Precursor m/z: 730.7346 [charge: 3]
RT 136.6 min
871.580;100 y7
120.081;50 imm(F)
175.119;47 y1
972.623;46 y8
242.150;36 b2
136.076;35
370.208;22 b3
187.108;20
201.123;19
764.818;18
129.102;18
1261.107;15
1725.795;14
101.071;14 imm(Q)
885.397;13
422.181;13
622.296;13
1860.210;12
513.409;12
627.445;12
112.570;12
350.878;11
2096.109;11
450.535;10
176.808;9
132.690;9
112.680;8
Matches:
#1 IQQIAM(ox)EM(ox)QLTPFLILLR | 90%
Formula: C99H168N24O27S2; Share of listed intensity explained: 52%; Backbone bonds with an ion: 5 of 17; From protein: Peregrin (Brpf1, B2RRD7); Protein positions: 620-637; Organism: Mus musculus; Neutral mass: 2189.182 Da

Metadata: Material from Mus musculus was analysed. Experimental condition: strain: E14 embryonic stem cells; material: nuclear extract; genotype: endogenous N-terminal FLAG-HA-tagged Kat6b; treatment: FLAG affinity purification, bait KAT6B; extract: anti-FLAG pull-down eluate, in-gel trypsin digest. The peptides come from proteins digested with trypsin. Fragmentation: HCD; instrument: Orbitrap Fusion Lumos.